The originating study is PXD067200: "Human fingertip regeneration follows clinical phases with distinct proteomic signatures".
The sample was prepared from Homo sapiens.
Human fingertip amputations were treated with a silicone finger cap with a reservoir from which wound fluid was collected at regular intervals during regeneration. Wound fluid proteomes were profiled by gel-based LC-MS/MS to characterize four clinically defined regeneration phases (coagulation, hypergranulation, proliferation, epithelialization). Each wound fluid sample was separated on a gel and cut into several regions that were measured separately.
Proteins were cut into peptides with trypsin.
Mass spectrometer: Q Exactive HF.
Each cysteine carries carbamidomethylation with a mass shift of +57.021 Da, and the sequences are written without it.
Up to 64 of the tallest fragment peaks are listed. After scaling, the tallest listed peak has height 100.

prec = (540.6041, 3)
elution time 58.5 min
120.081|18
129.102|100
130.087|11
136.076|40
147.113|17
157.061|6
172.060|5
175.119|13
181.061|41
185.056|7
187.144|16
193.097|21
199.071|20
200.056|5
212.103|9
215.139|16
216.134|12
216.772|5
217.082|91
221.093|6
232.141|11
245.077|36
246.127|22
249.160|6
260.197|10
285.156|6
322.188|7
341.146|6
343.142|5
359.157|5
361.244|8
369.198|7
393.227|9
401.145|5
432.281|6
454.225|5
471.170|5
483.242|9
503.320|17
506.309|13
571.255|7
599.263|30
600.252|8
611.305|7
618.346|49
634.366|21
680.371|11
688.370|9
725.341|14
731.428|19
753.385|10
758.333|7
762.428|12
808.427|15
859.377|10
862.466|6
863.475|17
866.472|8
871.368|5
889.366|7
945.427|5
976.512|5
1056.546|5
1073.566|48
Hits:
1. DESSKPNMIDAATLK, probability 0.99
Monoisotopic mass: 1618.7872 Da
Source protein: Fibrinogen gamma chain (FGG, P02679)
Cleavage: one end was not made by the enzyme
Order taken from the database: D1-E2, S3-K5
What each peak is:
129.102	y_1-H2O
130.087	y_1-NH3
147.113	y_1
217.082	a_2
245.077	b_2
260.197	y_2
343.142	int PNM
359.157	int DAAT
361.244	y_3
432.281	y_4
503.320	y_5
571.255	int PNMID
618.346	y_6
688.370	y_13²⁺
731.428	y_7
758.333	b_7
862.466	y_8
871.368	b_8-H2O
889.366	b_8
976.512	y_9
1056.546	y_10-NH3
1073.566	y_10